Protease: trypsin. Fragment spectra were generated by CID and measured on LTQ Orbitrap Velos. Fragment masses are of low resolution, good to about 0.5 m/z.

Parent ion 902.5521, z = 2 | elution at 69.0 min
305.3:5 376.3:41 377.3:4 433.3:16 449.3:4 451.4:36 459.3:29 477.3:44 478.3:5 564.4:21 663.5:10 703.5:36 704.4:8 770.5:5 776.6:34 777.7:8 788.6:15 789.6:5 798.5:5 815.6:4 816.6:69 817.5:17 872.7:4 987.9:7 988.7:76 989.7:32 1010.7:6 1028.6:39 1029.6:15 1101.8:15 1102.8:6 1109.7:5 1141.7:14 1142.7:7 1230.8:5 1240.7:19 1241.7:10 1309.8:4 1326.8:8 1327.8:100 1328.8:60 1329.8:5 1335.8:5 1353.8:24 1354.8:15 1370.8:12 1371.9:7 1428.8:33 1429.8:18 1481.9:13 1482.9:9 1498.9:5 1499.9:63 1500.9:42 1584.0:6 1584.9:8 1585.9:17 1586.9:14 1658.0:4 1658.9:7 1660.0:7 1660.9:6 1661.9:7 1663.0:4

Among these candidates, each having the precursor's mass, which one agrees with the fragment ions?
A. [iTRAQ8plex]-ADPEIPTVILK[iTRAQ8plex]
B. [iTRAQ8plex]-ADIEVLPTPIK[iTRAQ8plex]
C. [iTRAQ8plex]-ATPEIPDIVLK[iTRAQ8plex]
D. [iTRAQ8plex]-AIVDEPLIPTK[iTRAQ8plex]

(C)

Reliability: high, 99%
Marked peaks: y1 (451.4), y2 (564.4), y3 (663.5), y4 (776.6), y6 (988.7), y7 (1101.8), y8 (1230.8), y9 (1327.8), y10 (1428.8), b1 (376.3), b2 (477.3), b4 (703.5), b5 (816.6), b7 (1028.6), b8 (1141.7), b9 (1240.7), b10 (1353.8), y1-H2O (433.3), y9-H2O (1309.8), b2-H2O (459.3), b5-H2O (798.5), b10-H2O (1335.8), a2 (449.3), a5 (788.6), b1 isotope (377.3), b2 isotope (478.3), b4 isotope (704.4), y4 isotope (777.7), b5 isotope (817.5), y6 isotope (989.7), b7 isotope (1029.6), y7 isotope (1102.8), b8 isotope (1142.7), b9 isotope (1241.7), y9 isotope (1328.8), b10 isotope (1354.8), y10 isotope (1429.8)